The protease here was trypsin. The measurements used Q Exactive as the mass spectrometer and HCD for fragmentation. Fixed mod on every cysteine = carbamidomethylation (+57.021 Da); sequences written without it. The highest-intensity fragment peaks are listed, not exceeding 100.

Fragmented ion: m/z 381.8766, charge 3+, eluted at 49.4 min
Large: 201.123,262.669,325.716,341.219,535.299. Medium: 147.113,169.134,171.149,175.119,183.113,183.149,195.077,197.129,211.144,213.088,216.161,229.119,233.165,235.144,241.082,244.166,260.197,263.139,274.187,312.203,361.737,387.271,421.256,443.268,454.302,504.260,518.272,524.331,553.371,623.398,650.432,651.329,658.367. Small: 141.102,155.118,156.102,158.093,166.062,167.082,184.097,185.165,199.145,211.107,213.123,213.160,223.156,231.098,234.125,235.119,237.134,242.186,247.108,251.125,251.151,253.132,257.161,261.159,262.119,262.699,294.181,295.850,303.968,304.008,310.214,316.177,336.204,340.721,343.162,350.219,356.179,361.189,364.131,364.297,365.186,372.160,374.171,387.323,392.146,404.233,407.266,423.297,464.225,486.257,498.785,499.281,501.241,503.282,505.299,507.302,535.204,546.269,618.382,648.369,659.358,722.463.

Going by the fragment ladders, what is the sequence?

Charge 3+ and m/z 381.8766 put the neutral mass of the precursor at 1142.608 Da.

y ions: C-terminus first, starting mass water plus a proton (19.018):
y1 175.119: +156.101 = R
y2 274.187: +99.068 = V
y3 387.271: +113.084 = L/I
y4 524.331: +137.060 = H
y5 623.398: +99.067 = V
y6 722.463: +99.065 = V
From: last y ion; to: whole peptide (MH+); difference: 421.15 = a gap of unknown composition

Sequence with mass gaps: <421.15>VVHLVR. L = Leu or Ile.

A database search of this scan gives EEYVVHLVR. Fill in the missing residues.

EEY weighs 421.149, for the gap of 421.15.
Total: 1142.608 Da calculated, 1142.608 Da from the precursor.

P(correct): 99%
Matched peaks: 175.119 = y1, 274.187 = y2, 387.271 = y3, 524.331 = y4, 262.669 = y4^2, 623.398 = y5, 312.203 = y5^2, 722.463 = y6, 361.737 = y6^2, 443.268 = y7^2, 295.850 = y7^3, 158.093 = y1-NH3, 257.161 = y2-NH3, 507.302 = y4-NH3, 498.785 = y8-H2O^2, 499.281 = y8-NH3^2, 241.082 = b2-H2O, 231.098 = a2, 336.204 = internal VVH, 350.219 = internal VHL
Likely co-fragmented peptide: LPVLPPK/2 at m/z 382.26, with 147.113 = y1, 211.144 = b2, 244.166 = y2, 310.214 = b3, 341.219 = y3, 423.297 = b4, 454.302 = y4, 553.371 = y5